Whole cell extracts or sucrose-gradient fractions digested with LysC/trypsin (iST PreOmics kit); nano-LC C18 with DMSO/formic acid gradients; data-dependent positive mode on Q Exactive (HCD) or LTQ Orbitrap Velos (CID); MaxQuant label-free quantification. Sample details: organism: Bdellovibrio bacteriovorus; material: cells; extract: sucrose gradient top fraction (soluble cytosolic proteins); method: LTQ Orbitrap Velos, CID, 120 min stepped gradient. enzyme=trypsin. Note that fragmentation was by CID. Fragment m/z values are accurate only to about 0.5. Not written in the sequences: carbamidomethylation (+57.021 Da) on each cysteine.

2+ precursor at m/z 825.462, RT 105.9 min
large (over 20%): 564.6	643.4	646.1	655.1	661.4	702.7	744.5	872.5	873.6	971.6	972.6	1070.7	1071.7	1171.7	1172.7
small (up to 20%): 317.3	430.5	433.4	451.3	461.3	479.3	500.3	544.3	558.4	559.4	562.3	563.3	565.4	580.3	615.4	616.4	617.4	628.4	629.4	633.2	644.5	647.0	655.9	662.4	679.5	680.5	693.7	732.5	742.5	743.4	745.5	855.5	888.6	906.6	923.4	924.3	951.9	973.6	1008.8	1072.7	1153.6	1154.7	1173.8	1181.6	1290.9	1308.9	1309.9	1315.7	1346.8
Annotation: 317.3 y3 +AAR, 430.5 y4 +L, 558.4 y5 +Q, 744.5 y6 +W, 872.5 y7 +Q, 971.6 y8 +V, 1070.7 y9 +V, 1171.7 y10 +T, 1308.9 y11 +H, 655.1 y11^2, 479.3 b4, 580.3 b5 +T, 679.5 b6 +V, 906.6 b8 +VQ, 855.5 y7-17, 1153.6 y10-18, 1290.9 y11-18, 646.1 y11-18^2, 461.3 b4-18, 562.3 b5-18, 661.4 b6-18, 888.6 b8-18, 1315.7 b11-18, 451.3 a4, 559.4 y5 iso1, 662.4 b6-18 iso1, 680.5 b6 iso1, 745.5 y6 iso1, 873.6 y7 iso1, 972.6 y8 iso1, 1071.7 y9 iso1, 1172.7 y10 iso1, 1309.9 y11 iso1
Best match: EVLHTVVQWQLAAR (confidence 0.99)
PTMs: none; Molecular formula: C75H120N22O20; Calculated monoisotopic mass: 1648.9049 Da; Matched intensity: 75%; Bond coverage: 9 of 13; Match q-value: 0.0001; Organism: Bdellovibrio bacteriovorus